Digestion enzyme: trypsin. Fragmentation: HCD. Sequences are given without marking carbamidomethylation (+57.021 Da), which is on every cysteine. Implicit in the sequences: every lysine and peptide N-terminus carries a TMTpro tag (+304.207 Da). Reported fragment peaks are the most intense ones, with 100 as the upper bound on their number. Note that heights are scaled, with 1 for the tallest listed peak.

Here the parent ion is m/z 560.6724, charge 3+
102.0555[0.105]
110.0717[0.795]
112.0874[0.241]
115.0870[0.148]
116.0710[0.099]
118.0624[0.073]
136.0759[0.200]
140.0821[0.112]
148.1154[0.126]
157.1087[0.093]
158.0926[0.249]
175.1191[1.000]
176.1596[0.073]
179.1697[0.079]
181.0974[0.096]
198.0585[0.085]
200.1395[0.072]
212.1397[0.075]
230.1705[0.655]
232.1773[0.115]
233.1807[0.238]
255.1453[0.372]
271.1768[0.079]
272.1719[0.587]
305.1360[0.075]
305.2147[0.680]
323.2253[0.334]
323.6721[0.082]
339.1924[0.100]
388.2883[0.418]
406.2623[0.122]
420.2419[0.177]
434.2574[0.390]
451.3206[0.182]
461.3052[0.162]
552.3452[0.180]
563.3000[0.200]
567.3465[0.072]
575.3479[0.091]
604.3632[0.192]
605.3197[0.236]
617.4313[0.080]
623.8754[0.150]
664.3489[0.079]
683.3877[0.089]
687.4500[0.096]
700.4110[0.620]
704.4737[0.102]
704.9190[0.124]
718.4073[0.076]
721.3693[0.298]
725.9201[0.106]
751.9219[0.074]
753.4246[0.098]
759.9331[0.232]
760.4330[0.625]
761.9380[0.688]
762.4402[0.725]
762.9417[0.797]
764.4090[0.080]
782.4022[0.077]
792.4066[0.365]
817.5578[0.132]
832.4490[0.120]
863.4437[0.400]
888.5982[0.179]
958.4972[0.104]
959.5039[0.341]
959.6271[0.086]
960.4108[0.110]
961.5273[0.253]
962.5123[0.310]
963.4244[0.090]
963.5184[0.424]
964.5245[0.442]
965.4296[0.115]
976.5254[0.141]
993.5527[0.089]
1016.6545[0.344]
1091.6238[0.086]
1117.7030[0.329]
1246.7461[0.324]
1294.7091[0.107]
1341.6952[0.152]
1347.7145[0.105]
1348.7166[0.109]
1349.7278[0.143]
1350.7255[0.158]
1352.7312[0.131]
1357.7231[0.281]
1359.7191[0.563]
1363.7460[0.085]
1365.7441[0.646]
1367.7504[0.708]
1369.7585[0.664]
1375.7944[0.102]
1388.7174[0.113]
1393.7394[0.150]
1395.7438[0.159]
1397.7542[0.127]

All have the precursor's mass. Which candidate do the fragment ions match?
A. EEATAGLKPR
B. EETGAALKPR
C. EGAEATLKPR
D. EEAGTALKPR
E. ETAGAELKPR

B, which is EETGAALKPR.

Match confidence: confident, 99%
What each peak is:
102.0555  immonium E
112.0874  immonium R-NH3
157.1087  y1-H2O
158.0926  y1-NH3
175.1191  y1
255.1453  y2-NH3
272.1719  y2
305.2147  tag ion
406.2623  a1
434.2574  b1
563.3000  b2
617.4313  int ALK
623.8754  y9 2+
664.3489  b3
687.4500  y3-NH3
704.4737  y3
704.9190  b8 2+
721.3693  b4
764.4090  a5
792.4066  b5
817.5578  y4
863.4437  b6
888.5982  y5
959.6271  y6
976.5254  b7
1016.6545  y7
1117.7030  y8
1246.7461  y9